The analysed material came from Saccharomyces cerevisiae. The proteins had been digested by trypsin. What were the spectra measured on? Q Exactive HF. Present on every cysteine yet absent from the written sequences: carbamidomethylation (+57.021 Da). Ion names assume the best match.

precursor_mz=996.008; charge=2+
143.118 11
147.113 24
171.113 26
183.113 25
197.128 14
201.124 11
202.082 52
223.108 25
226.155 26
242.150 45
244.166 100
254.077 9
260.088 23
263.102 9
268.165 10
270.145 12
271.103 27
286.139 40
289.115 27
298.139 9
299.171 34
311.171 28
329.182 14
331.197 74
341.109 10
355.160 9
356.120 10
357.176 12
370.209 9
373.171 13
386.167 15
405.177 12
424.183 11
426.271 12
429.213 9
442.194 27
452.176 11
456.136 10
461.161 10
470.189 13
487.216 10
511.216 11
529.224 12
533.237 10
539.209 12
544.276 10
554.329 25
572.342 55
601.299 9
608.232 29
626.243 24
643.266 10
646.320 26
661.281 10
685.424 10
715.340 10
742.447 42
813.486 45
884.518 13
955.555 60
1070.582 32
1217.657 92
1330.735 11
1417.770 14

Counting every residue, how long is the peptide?
Number of residues: 20.

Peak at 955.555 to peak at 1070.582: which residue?
For a gap of 115.027, the match is aspartate (D), with residue mass 115.027.

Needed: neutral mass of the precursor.
1990.001 Da, from (m/z − 1.00728) × 2.

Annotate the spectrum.
147.113 (y1); 244.166 (y2); 331.197 (y3); 572.342 (y5); 685.424 (y6); 742.447 (y7); 813.486 (y8); 884.518 (y9); 955.555 (y10); 1070.582 (y11); 1217.657 (y12); 1330.735 (y13); 1417.770 (y14); 171.113 (b2); 286.139 (b3); 373.171 (b4); 487.216 (b5); 661.281 (b7); 226.155 (y2-H2O); 426.271 (y4-H2O); 554.329 (y5-H2O); 355.160 (b4-H2O); 470.189 (b5-NH3); 643.266 (b7-H2O); 143.118 (a2); 183.113 (internal SI-H2O); 201.124 (internal SI); 202.082 (internal SN); 242.150 (internal IQ); 260.088 (internal GDS); 263.102 (internal FD); 271.103 (internal SNS-H2O); 289.115 (internal SNS); 299.171 (internal GIQ); 311.171 (internal QLS-H2O); 329.182 (internal QLS); 370.209 (internal AGIQ); 405.177 (internal FDAA)

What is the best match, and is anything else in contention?
LGDSNSSIFDAAAGIQLSPK
Est. probability: 0.99

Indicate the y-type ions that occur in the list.
y1, y2, y3, y5, y6, y7, y8, y9, y10, y11, y12, y13 and y14.

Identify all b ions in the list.
b2, b3, b4, b5 and b7.

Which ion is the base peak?
m/z 244.166 is assigned as y2, that is, the last 2 residues (PK), charge 1+.